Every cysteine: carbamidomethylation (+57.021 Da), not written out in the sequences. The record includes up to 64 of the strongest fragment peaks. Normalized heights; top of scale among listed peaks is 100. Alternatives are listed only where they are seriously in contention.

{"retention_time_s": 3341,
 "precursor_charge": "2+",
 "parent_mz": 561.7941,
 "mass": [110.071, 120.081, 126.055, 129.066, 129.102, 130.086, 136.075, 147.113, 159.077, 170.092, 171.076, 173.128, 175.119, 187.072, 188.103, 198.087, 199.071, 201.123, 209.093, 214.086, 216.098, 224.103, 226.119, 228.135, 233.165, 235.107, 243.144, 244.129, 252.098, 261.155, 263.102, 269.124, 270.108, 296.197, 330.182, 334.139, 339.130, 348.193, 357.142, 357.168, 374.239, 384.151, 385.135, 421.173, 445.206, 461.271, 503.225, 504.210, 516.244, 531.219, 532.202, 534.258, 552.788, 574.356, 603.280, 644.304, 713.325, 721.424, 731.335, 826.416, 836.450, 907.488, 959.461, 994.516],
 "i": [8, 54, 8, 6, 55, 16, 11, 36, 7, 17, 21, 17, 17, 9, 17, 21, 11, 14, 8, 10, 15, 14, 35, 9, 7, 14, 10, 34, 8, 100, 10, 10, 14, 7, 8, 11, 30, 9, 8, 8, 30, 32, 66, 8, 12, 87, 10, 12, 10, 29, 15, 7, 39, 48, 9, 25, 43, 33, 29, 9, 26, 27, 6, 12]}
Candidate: QSADFLSINK [99%]
Modifications: none | Calculated monoisotopic mass: 1121.5717 Da | Precursor error: +1.7 ppm | Bonds covered: 9 of 9 | Protein: Dedicator of cytokinesis protein 11 (DOCK11, Q5JSL3) | Residues whose order the peaks leave open: none
Peak assignments: 120.081 is F immonium, 129.102 is y1-18, 130.086 is y1-17, 147.113 is y1, 159.077 is int SA, 173.128 is int LS-28, 187.072 is int AD, 188.103 is a2, 198.087 is b2-18, 199.071 is b2-17, 201.123 is int LS, 216.098 is b2, 228.135 is int IN, 235.107 is int DF-28, 243.144 is y2-18, 244.129 is y2-17, 261.155 is y2, 263.102 is int DF, 269.124 is b3-18, 270.108 is b3-17, 330.182 is int FLS-18, 334.139 is int ADF, 348.193 is int FLS, 374.239 is y3, 384.151 is b4-18, 385.135 is b4-17, 421.173 is int SADF, 461.271 is y4, 531.219 is b5-18, 532.202 is b5-17, 552.788 is p-18^2+, 574.356 is y5, 644.304 is b6-18, 721.424 is y6, 731.335 is b7-18, 836.450 is y7, 907.488 is y8, 994.516 is y9

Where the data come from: Organism of origin: Homo sapiens. Recorded for this sample: clinical group: histologically normal; time: adult; material: CD8+ T cells; extract: SDS-PAGE gel protein fractionation; method: gel fractionation, LTQ Orbitrap Elite; fraction: 06. Digestion was done with trypsin. Peptide fragmentation: HCD.